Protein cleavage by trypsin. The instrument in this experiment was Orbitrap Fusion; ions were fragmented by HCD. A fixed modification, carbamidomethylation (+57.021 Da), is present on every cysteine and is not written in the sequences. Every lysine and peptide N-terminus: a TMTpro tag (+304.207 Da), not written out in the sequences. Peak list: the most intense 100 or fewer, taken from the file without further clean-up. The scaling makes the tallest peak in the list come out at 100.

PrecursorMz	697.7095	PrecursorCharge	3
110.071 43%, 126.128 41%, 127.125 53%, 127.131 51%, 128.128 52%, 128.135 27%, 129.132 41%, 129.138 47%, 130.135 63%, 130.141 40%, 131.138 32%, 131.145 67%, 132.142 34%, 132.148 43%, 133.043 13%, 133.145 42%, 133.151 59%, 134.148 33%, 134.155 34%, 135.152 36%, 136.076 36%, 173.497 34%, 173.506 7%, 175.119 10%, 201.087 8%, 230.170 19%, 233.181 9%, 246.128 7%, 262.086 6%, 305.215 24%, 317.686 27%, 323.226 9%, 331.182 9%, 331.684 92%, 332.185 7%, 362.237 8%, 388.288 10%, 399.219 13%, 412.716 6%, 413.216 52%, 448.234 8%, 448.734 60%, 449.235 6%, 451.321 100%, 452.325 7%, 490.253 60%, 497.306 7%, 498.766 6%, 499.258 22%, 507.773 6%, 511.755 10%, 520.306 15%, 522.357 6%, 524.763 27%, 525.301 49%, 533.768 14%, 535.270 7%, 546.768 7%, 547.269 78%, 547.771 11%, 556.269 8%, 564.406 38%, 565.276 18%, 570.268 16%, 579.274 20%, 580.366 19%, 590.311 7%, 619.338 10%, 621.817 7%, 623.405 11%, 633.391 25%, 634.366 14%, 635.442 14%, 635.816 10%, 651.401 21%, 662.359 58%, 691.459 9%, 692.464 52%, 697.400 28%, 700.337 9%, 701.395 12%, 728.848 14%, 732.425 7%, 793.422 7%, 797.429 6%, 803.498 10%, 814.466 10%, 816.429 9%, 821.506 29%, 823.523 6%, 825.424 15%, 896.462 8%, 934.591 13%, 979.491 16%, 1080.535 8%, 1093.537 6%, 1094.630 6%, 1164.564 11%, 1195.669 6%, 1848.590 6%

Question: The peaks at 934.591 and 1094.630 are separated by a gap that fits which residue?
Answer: The step is 160.039; cysteine (C) with carbamidomethylation has residue mass 160.031 and matches it.

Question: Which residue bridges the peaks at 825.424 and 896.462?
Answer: Measured gap 71.038 versus residue mass 71.037: a match to alanine (A).

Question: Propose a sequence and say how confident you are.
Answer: GYHYATCLEGALK, almost certain

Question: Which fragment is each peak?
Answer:
mz,ion
451.321,y1
564.406,y2
635.442,y3
692.464,y4
821.506,y5
934.591,y6
1094.630,y7
1195.669,y8
362.237,b1
525.301,b2
662.359,b3
331.684,b3²⁺
825.424,b4
413.216,b4²⁺
896.462,b5
448.734,b5²⁺
499.258,b6²⁺
579.274,b7²⁺
635.816,b8²⁺
700.337,b9²⁺
728.848,b10²⁺
803.498,y5-H2O
979.491,b6-H2O
490.253,b6-H2O²⁺
570.268,b7-H2O²⁺
497.306,a2
634.366,a3
797.429,a4
262.086,internal TC
110.071,immonium H
133.043,immonium C(cam)
136.076,immonium Y
305.215,intact tag
126.128,reporter ion
127.125,reporter ion
127.131,reporter ion
128.128,reporter ion
128.135,reporter ion
129.132,reporter ion
129.138,reporter ion
130.135,reporter ion
130.141,reporter ion
131.138,reporter ion
131.145,reporter ion
132.142,reporter ion
132.148,reporter ion
133.145,reporter ion
133.151,reporter ion
134.148,reporter ion
134.155,reporter ion
135.152,reporter ion
332.185,b3²⁺ M+1
449.235,b5²⁺ M+1
452.325,y1 M+1

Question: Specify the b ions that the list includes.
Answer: b1, b2, b3, b4, b5, b6, b7, b8, b9 and b10.

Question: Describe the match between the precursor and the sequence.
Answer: Calculated m/z 697.7111 implies an error of -2.4 ppm.

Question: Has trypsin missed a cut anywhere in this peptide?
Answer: None present.

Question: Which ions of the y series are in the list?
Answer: y1, y2, y3, y4, y5, y6, y7 and y8.